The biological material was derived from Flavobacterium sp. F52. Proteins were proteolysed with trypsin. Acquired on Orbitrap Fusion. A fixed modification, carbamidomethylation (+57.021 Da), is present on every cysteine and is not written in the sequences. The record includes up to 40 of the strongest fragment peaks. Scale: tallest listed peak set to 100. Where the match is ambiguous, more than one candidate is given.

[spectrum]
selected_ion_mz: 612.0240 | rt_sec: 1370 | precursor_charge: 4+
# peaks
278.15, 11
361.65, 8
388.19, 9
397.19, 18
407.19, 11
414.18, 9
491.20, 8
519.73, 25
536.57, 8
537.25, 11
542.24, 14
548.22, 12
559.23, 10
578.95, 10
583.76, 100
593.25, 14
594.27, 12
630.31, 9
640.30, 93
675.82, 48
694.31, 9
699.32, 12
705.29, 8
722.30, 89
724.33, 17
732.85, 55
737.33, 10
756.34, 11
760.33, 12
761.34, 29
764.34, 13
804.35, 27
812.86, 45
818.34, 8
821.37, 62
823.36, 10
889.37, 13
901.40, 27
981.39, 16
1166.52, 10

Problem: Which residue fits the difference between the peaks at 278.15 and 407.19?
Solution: The step is 129.04; glutamate (E) has residue mass 129.04 and matches it.

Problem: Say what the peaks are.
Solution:
* 278.15 = y2 +MK
* 407.19 = y3 +E
* 764.34 = y6 +DEI
* 901.40 = y7 +H
* 519.73 = y8(2+) +H
* 1166.52 = y10 +GA
* 583.76 = y10(2+)
* 640.30 = y11(2+) +I
* 675.82 = y12(2+) +A
* 732.85 = y13(2+) +N
* 812.86 = y14(2+) +C
* 542.24 = y14(3+)
* 699.32 = y18(3+)
* 761.34 = y20(3+) +GE
* 593.25 = b5
* 722.30 = b6 +E
* 361.65 = b6(2+)
* 821.37 = b7 +V
* 981.39 = b8 +C
* 491.20 = b8(2+)
* 548.22 = b9(2+) +N
* 724.33 = y13-17(2+)
* 694.31 = a6

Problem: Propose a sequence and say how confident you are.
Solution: YGEKDEVCNAIGAHHDEIEMK [good]

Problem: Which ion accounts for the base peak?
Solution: At m/z 583.76: y10(2+), corresponding to the last 10 residues (GAHHDEIEMK), charge 2+.